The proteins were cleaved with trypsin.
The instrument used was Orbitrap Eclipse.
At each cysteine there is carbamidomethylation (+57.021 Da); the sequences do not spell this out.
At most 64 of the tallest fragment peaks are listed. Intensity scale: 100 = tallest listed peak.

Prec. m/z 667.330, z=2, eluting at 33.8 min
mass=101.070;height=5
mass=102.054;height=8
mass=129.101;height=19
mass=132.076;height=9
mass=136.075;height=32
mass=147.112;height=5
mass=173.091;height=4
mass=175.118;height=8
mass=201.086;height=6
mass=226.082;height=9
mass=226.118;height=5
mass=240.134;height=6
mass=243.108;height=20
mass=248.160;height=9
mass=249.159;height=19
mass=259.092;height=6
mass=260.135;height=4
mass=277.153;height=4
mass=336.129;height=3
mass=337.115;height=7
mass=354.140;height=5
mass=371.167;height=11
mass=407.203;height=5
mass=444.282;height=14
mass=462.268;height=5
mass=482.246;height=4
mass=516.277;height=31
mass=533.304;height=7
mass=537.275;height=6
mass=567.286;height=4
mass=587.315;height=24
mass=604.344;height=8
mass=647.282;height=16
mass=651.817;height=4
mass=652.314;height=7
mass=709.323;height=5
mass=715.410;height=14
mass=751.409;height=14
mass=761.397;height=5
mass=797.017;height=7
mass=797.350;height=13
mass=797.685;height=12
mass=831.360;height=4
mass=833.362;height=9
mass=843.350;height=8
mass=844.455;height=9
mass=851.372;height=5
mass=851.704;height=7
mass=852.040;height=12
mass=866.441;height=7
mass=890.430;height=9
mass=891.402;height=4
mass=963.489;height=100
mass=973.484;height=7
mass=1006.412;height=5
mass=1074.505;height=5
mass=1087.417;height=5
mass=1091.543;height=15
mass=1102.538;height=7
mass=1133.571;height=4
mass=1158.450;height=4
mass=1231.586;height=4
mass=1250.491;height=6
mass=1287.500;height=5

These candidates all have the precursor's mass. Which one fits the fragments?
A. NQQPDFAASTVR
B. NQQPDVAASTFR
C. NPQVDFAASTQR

NQQPDFAASTVR, listed as A.

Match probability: 99%
Peaks accounted for: y_9 = 963.489 | y_5-NH3 = 516.277 | y_6-NH3 = 587.315 | b_2 = 243.108 | y_10 = 1091.543 | y_7 = 751.409 | b_3 = 371.167 | b_2-NH3 = 226.082 | y_6 = 604.344 | y_1 = 175.118 | y_5 = 533.304 | y_8 = 866.441 | y_10-H2O^2+ = 537.275 | y_4 = 462.268 | immonium Q = 101.070 | b_3-NH3 = 354.140 | internal-QP = 226.118 | y_9^2+ = 482.246